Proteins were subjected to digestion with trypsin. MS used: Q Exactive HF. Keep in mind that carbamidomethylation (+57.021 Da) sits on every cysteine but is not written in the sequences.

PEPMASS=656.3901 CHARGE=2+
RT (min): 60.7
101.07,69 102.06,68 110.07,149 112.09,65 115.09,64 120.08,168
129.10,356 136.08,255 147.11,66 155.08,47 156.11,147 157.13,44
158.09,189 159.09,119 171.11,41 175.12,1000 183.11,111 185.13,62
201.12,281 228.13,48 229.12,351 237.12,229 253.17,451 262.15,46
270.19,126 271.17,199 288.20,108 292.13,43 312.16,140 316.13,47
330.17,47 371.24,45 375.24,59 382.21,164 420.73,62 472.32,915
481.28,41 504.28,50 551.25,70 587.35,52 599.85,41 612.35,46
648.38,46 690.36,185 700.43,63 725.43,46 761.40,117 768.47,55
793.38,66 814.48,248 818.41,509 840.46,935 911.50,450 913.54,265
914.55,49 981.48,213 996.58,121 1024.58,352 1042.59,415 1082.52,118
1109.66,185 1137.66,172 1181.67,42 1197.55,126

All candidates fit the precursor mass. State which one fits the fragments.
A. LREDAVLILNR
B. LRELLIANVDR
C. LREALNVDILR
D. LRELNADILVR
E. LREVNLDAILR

Select E (LREVNLDAILR). b and y ions matched: 6 for A, 6 for B, 9 for C, 6 for D and 17 for E.

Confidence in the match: near certain
Assignments:
y1	175.12
b7	840.46
y4	472.32
b2-17	253.17
b8	911.50
y9	1042.59
b9	1024.58
EV internal	229.12
EV-28 internal	201.12
y8	913.54
y7	814.48
y2-17	271.17
y1-17	158.09
a10	1109.66
b10	1137.66
b3-17	382.21
b2	270.19
a9	996.58
y2	288.20
Imm-E	102.06
Imm-R-17	112.09
y6	700.43
AI internal	185.13
b7(2+)	420.73
y5	587.35
b9-17(2+)	504.28
NL internal	228.13
b6	725.43
b5	612.35
a3	371.24
AI-28 internal	157.13
y10-17	1181.67
b4-17	481.28
y10(2+)	599.85